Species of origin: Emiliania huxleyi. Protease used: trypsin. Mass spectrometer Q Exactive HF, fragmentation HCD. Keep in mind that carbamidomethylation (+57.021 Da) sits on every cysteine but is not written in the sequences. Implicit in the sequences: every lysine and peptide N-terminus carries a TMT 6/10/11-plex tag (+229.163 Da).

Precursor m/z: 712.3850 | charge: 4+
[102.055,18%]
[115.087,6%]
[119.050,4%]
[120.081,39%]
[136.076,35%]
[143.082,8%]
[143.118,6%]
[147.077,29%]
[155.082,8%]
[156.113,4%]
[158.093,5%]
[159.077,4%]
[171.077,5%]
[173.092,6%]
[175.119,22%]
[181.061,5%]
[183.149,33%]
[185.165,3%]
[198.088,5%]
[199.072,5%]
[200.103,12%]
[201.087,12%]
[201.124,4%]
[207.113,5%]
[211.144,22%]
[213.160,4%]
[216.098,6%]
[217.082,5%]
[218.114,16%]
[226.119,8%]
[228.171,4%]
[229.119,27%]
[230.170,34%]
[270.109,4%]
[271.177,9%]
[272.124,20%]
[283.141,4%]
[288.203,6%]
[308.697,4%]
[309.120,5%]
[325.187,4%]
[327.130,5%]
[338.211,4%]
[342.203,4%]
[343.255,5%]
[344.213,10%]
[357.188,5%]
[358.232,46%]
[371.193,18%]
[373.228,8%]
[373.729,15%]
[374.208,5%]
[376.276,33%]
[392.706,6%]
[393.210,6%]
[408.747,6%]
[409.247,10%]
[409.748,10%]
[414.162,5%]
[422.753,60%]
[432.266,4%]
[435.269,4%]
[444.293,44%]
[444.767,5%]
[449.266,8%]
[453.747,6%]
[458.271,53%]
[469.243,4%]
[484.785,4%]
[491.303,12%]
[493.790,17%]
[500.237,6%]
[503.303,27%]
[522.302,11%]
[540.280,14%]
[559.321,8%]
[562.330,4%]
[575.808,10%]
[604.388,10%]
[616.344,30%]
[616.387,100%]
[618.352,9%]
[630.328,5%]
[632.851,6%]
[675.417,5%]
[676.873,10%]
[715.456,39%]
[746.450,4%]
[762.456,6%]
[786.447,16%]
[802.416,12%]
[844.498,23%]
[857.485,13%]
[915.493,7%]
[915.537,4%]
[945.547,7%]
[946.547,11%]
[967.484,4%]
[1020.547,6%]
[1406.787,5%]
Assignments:
| m/z | ion |
|---|---|
| 175.119 | y1 +R |
| 288.203 | y2 +L |
| 444.293 | y4 +GV |
| 559.321 | y5 +D |
| 616.344 | y6 +G |
| 786.447 | y8 +GI |
| 857.485 | y9 +A |
| 1020.547 | y10 +Y |
| 432.266 | b2 +TT |
| 503.303 | b3 +A |
| 616.387 | b4 +L |
| 715.456 | b5 +V |
| 844.498 | b6 +E |
| 915.537 | b7 +A |
| 158.093 | y1-NH3 |
| 271.177 | y2-NH3 |
| 198.088 | int(SGA-H2O) |
| 200.103 | int(AAG) |
| 216.098 | int(SGA) |
| 226.119 | int(GAP) |
| 272.124 | int(EAA) |
| 342.203 | int(LVE) |
| 371.193 | int(VEAA) |
| 374.208 | int(PLY) |
| 102.055 | immonium E |
| 136.076 | immonium Y |
| 230.170 | intact tag |
Interpretation: TTALVEAAGAASESGAPLYAGIGDGVLR
Probability correct: 0.99
Modified residues: only the fixed ones
Precursor error: +3.0 ppm
Matched intensity: 40%
Bond coverage: 14 of 27